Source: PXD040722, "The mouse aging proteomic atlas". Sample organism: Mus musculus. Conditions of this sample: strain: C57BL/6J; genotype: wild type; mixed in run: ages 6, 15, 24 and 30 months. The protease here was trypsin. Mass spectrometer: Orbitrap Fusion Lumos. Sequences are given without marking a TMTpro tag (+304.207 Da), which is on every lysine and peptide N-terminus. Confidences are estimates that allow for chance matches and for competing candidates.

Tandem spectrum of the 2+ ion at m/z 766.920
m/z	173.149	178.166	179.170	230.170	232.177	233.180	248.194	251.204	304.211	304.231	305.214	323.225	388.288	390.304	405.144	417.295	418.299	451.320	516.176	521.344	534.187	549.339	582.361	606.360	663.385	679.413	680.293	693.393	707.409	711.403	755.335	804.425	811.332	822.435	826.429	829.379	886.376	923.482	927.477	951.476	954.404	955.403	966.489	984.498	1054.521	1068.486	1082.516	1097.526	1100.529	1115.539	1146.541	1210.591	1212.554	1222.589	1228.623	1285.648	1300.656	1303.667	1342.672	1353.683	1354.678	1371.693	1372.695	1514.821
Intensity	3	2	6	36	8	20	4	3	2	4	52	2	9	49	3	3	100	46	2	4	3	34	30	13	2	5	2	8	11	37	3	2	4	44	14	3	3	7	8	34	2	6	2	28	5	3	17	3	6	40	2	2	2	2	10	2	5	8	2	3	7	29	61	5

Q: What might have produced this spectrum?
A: IMGTDEMK (prob. 99%)

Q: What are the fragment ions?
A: tag ion = 305.214, a1 = 390.304, int MGTD = 405.144, b1 = 418.299, y1 = 451.320, a2 = 521.344, b2 = 549.339, y2 = 582.361, b3 = 606.360, a4 = 679.413, y3-H2O = 693.393, b4 = 707.409, y3 = 711.403, b5-H2O = 804.425, b5 = 822.435, y4 = 826.429, a6 = 923.482, y5 = 927.477, b6 = 951.476, y6-H2O = 966.489, y6 = 984.498, a7 = 1054.521, b7 = 1082.516, y7-H2O = 1097.526, y7 = 1115.539

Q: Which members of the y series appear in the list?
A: y1, y2, y3, y4, y5, y6 and y7.

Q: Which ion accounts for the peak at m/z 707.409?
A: That peak, m/z 707.409, is b4: the first 4 residues (IMGT), charge 1+.